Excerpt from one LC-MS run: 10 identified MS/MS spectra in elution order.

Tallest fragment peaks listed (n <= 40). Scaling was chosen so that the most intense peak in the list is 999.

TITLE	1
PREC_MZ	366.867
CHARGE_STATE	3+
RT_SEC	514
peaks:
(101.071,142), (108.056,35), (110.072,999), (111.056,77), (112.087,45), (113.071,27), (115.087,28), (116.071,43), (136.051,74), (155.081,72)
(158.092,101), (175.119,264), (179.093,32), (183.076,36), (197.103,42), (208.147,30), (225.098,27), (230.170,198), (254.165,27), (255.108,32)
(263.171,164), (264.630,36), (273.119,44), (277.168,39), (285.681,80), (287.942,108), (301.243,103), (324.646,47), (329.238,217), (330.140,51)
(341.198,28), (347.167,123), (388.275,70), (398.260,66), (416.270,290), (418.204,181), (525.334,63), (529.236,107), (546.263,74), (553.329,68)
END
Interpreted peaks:
y1 +R: 175.119
y3 +GD: 347.167
y4 +A: 418.204
y5 +Q: 546.263
b1 +(tmt)-V: 329.238
b2 +S: 416.270
b3 +H: 553.329
b3^2: 277.168
b4^2 +Q: 341.198
y1-NH3: 158.092
y2-NH3: 273.119
y3-NH3: 330.140
y5-NH3: 529.236
y5-H2O^2: 264.630
b2-H2O: 398.260
a1: 301.243
a2: 388.275
a3: 525.334
internal SH-CO: 197.103
internal SH: 225.098
imm. Q: 101.071
imm. H: 110.072
imm. R-NH3: 112.087
cleaved tag: 230.170
Ranked matches:
- (tmt)-VSHQAGDR (99%)
Backbone bonds with an ion: 6 of 7

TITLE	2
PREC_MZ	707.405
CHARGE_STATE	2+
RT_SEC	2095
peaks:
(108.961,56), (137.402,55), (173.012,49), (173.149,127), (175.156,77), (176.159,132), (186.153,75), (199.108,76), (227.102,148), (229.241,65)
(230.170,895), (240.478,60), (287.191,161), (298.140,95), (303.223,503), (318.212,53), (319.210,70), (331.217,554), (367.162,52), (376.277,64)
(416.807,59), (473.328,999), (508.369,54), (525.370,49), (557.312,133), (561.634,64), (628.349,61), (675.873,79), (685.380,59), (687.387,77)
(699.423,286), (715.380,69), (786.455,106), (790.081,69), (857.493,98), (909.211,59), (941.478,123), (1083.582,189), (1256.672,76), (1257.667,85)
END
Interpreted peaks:
y1 +K(tmt): 376.277
y2 +P: 473.328
y4 +PE: 699.423
y5 +S: 786.455
y6 +A: 857.493
y8 +PE: 1083.582
b1 +(tmt)-T: 331.217
b3 +PE: 557.312
b4 +A: 628.349
b5 +S: 715.380
b7 +PE: 941.478
a1: 303.223
a5: 687.387
internal PE-CO: 199.108
internal PE: 227.102
internal PEA: 298.140
cleaved tag: 230.170
Ranked matches:
- (tmt)-TPEASPEPK(tmt) (99%)
Backbone bonds with an ion: 6 of 8

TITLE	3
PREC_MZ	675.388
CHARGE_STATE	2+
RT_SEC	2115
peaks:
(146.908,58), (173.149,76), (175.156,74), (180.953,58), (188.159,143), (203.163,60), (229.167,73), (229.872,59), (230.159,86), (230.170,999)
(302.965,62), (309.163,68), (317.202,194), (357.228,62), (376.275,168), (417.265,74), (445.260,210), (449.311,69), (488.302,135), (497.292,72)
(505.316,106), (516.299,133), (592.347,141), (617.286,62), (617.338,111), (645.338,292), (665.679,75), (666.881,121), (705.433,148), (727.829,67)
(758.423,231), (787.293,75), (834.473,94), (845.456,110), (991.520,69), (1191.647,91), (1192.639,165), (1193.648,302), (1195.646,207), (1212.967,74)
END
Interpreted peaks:
y1 +K(tmt): 376.275
y2 +E: 505.316
y3 +S: 592.347
y4 +L: 705.433
y5 +E: 834.473
b1 +(tmt)-S: 317.202
b2 +Q: 445.260
b3 +A: 516.299
b4 +E: 645.338
b5 +L: 758.423
b6 +S: 845.456
a2: 417.265
a3: 488.302
cleaved tag: 230.170
Ranked matches:
- (tmt)-SQAELSEK(tmt) (99%)
Backbone bonds with an ion: 7 of 7

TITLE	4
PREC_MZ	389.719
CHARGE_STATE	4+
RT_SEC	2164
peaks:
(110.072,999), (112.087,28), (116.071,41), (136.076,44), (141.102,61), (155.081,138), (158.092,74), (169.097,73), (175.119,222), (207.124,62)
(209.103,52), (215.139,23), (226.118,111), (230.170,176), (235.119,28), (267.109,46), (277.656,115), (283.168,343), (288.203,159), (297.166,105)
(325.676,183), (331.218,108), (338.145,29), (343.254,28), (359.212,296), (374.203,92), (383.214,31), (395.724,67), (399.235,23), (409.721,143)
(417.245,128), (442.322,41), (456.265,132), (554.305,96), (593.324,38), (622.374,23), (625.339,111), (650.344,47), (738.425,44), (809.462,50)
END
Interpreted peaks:
y1 +R: 175.119
y2 +L: 288.203
y3 +E: 417.245
y4 +H: 554.305
y4^2: 277.656
y5 +A: 625.339
y6 +L: 738.425
y7 +A: 809.462
b1 +(tmt)-E: 359.212
b2 +P: 456.265
b3 +H: 593.324
b3^2: 297.166
b4 +G: 650.344
b4^2: 325.676
b5^2 +P: 374.203
b6^2 +A: 409.721
y1-NH3: 158.092
y3-H2O: 399.235
a1: 331.218
internal PA-CO: 141.102
internal GP: 155.081
internal PA: 169.097
internal PH-CO: 207.124
internal AH: 209.103
internal GPA: 226.118
internal PH: 235.119
internal HE: 267.109
internal AHE: 338.145
imm. H: 110.072
imm. R-NH3: 112.087
cleaved tag: 230.170
Ranked matches:
- (tmt)-EPHGPALAHELR (99%)
Backbone bonds with an ion: 11 of 11

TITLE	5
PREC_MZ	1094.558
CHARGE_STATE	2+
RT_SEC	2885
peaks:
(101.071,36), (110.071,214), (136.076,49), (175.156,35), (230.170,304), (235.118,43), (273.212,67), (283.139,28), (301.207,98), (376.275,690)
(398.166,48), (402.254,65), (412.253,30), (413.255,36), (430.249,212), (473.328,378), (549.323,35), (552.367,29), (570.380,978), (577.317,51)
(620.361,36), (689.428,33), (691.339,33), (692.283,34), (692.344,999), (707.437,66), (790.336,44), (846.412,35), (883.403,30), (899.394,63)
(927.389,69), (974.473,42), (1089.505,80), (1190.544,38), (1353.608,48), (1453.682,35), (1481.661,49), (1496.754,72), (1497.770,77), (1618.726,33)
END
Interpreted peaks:
y1 +K(tmt): 376.275
y2 +P: 473.328
y3 +P: 570.380
y4 +H: 707.437
y11: 1496.754
b1 +(tmt)-A: 301.207
b2 +E: 430.249
b3 +F: 577.317
b4 +D: 692.344
b6 +PG: 846.412
b7 +Q: 974.473
b8 +D: 1089.505
b9 +T: 1190.544
b10 +Y: 1353.608
b11 +Q: 1481.661
b12 +H: 1618.726
y3-H2O: 552.367
y4-H2O: 689.428
a1: 273.212
a2: 402.254
a3: 549.323
a11: 1453.682
internal HP: 235.118
internal PGQ: 283.139
internal DPGQ: 398.166
imm. Q: 101.071
imm. H: 110.071
imm. Y: 136.076
cleaved tag: 230.170
y11 M+1: 1497.770
Ranked matches:
- (tmt)-AEFDPGQDTYQHPPK(tmt) (99%)
Backbone bonds with an ion: 13 of 14

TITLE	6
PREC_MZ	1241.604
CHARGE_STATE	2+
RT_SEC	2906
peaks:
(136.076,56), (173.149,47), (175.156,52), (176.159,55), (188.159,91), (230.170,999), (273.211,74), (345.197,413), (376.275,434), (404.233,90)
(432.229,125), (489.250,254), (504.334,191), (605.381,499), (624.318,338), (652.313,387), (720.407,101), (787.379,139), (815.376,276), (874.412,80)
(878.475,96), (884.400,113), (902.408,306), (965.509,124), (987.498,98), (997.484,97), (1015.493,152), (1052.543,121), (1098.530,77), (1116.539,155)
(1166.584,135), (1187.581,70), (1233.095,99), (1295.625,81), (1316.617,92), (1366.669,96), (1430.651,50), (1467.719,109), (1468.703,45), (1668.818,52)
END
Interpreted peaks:
y1 +K(tmt): 376.275
y2 +Q: 504.334
y3 +T: 605.381
y4 +D: 720.407
y6 +GT: 878.475
y7 +S: 965.509
y8 +S: 1052.543
y9 +N: 1166.584
y10 +E: 1295.625
y11 +A: 1366.669
y12 +T: 1467.719
y16^2: 997.484
b1 +(tmt)-D: 345.197
b2 +S: 432.229
b3 +G: 489.250
b4 +Y: 652.313
b5 +Y: 815.376
b6 +S: 902.408
b7 +L: 1015.493
b8 +T: 1116.539
b9 +A: 1187.581
b10 +E: 1316.617
b11 +N: 1430.651
b6-H2O: 884.400
b8-H2O: 1098.530
a2: 404.233
a4: 624.318
a5: 787.379
a6: 874.412
a7: 987.498
precursor-NH3^2: 1233.095
imm. Y: 136.076
cleaved tag: 230.170
Ranked matches:
- (tmt)-DSGYYSLTAENSSGTDTQK(tmt) (99%)
Backbone bonds with an ion: 17 of 18

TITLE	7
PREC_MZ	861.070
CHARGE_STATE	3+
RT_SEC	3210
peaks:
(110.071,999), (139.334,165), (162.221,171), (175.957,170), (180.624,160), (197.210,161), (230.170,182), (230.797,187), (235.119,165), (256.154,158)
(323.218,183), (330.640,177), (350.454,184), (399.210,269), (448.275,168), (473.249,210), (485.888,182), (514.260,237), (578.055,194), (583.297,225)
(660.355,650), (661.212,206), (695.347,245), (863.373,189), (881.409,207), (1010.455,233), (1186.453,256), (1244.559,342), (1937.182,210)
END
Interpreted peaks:
y6: 695.347
y8 +AD: 881.409
y9 +E: 1010.455
y11 +PH: 1244.559
b2 +(tmt)-AF: 448.275
b4 +PD: 660.355
b5^2 +H: 399.210
b7-H2O^2: 514.260
internal PH: 235.119
imm. H: 110.071
cleaved tag: 230.170
Ranked matches:
- (tmt)-AFPDHFTYEPHEADATQGYR (90%)
Backbone bonds with an ion: 7 of 19

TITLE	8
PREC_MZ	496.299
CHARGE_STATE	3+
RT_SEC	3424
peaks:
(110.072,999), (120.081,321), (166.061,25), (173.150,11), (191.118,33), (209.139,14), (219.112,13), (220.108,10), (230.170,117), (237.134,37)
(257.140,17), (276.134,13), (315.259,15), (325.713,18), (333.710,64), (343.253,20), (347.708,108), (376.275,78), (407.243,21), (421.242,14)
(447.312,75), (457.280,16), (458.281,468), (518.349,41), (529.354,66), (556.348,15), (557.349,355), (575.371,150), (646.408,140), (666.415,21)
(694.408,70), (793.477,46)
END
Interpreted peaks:
y1 +K(tmt): 376.275
y2 +A: 447.312
y3 +A: 518.349
y4 +G: 575.371
y5 +A: 646.408
y6 +F: 793.477
b1 +(tmt)-L: 343.253
b2 +D: 458.281
b3 +V: 557.349
b4 +H: 694.408
b4^2: 347.708
b5^2 +F: 421.242
a1: 315.259
a3: 529.354
a4: 666.415
internal FA-CO: 191.118
internal VH-CO: 209.139
internal FA: 219.112
internal VH: 237.134
internal FAG: 276.134
imm. H: 110.072
imm. F: 120.081
cleaved tag: 230.170
Ranked matches:
- (tmt)-LDVHFAGAAK(tmt) (99%)
Backbone bonds with an ion: 9 of 9

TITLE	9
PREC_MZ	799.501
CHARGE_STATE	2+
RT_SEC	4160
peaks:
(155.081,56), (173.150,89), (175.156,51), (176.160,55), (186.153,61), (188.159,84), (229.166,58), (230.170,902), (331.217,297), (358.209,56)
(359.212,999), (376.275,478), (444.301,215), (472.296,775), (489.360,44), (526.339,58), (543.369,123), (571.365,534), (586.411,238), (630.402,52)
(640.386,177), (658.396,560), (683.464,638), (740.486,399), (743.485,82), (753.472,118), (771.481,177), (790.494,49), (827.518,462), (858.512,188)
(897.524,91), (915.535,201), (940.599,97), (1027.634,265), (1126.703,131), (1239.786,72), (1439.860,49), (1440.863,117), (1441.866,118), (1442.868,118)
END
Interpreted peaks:
y1 +K(tmt): 376.275
y2 +L: 489.360
y3 +P: 586.411
y4 +P: 683.464
y5 +G: 740.486
y6 +S: 827.518
y7 +I: 940.599
y8 +S: 1027.634
y9 +V: 1126.703
y10 +I: 1239.786
b1 +(tmt)-E: 359.212
b2 +I: 472.296
b3 +V: 571.365
b4 +S: 658.396
b5 +I: 771.481
b6 +S: 858.512
b7 +G: 915.535
b4-H2O: 640.386
b5-H2O: 753.472
b7-H2O: 897.524
a1: 331.217
a2: 444.301
a3: 543.369
a4: 630.402
a5: 743.485
precursor-H2O^2: 790.494
internal GP: 155.081
cleaved tag: 230.170
Ranked matches:
- (tmt)-EIVSISGPPLK(tmt) (99%)
Backbone bonds with an ion: 10 of 10

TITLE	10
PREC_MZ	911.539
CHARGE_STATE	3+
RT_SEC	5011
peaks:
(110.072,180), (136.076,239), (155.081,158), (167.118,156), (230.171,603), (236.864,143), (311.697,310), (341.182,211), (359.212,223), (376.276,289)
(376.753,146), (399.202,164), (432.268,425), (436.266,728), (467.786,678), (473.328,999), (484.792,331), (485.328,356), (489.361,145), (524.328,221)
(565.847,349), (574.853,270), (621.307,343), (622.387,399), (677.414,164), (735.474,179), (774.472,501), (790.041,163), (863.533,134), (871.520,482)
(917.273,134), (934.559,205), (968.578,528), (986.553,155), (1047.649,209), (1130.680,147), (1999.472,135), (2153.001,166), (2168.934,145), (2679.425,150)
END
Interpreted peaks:
y1 +K(tmt): 376.276
y2 +P: 473.328
y4 +GF: 677.414
y5 +P: 774.472
y6 +P: 871.520
y6^2: 436.266
y7 +P: 968.578
y7^2: 484.792
b3 +(tmt)-ALA: 485.328
b4 +H: 622.387
b4^2: 311.697
b5 +L: 735.474
b6 +Q: 863.533
b6^2: 432.268
b7 +A: 934.559
b7^2: 467.786
b8 +L: 1047.649
b8^2: 524.328
b9^2 +T: 574.853
b9-H2O: 1130.680
b9-H2O^2: 565.847
internal PG: 155.081
internal PSVG: 341.182
internal PPGF: 399.202
imm. H: 110.072
imm. Y: 136.076
cleaved tag: 230.171
Ranked matches:
- (tmt)-ALAHLQALTPSVGLYPPPGFPK(tmt) (99%)
Backbone bonds with an ion: 13 of 21

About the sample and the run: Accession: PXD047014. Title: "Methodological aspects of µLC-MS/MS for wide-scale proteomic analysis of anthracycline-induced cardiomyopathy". Taxonomy: Oryctolagus cuniculus. The sample: strain: New Zealand White; material: left ventricular myocardium; tmt channels: daunorubicin-treated and saline control, 3 animals each. Digestion protease: trypsin. Fragmentation by HCD; spectra measured on Q Exactive.